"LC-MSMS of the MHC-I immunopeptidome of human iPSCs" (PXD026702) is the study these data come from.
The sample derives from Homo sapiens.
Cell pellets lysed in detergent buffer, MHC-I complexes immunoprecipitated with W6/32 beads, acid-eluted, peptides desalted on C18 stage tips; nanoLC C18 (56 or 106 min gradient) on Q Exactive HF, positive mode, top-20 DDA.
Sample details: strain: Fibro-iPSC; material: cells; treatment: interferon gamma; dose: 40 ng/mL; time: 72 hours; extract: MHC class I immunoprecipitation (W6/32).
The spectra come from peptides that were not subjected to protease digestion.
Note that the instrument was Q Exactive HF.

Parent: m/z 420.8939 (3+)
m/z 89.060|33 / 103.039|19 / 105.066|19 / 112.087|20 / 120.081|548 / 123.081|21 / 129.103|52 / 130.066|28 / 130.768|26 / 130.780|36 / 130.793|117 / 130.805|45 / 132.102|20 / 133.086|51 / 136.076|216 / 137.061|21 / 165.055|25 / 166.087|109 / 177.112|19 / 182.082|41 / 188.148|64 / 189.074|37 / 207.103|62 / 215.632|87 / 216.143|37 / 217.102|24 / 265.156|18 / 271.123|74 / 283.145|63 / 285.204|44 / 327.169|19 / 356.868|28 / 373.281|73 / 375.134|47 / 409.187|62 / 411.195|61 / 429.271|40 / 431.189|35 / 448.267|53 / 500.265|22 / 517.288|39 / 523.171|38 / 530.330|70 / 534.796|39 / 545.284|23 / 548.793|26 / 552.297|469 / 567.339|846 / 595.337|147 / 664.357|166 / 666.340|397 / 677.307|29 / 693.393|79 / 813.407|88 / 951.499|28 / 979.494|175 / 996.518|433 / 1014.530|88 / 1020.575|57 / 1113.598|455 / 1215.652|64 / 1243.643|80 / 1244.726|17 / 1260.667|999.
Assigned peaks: y(1) +F at 166.087 | y(2) +V at 265.156 | y(4) +MR at 552.297 | y(5) +N at 666.340 | y(6) +F at 813.407 | b(2) +RK at 285.204 | b(3) +Y at 448.267 | b(4) +F at 595.337 | b(7) +NMR at 996.518 | b(3)-H2O++ at 215.632 | b(7)-NH3 at 979.494 | a(4) at 567.339 | parent at 1260.667 | imm(R-NH3) at 112.087 | imm(F) at 120.081 | imm(Y) at 136.076
Putative IDs:
- RKYFNMRVF (secure, 99%)
Mods: none
Calculated mass: 1259.6597 Da
Mass error: +0.1 ppm
Explained intensity: 64%
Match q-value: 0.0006
Protein match: Monocarboxylate transporter 8 (SLC16A2, P36021)
Protein positions: 308-316
Organism: Homo sapiens
Residues whose order the peaks leave open: R1-K2, M6-R7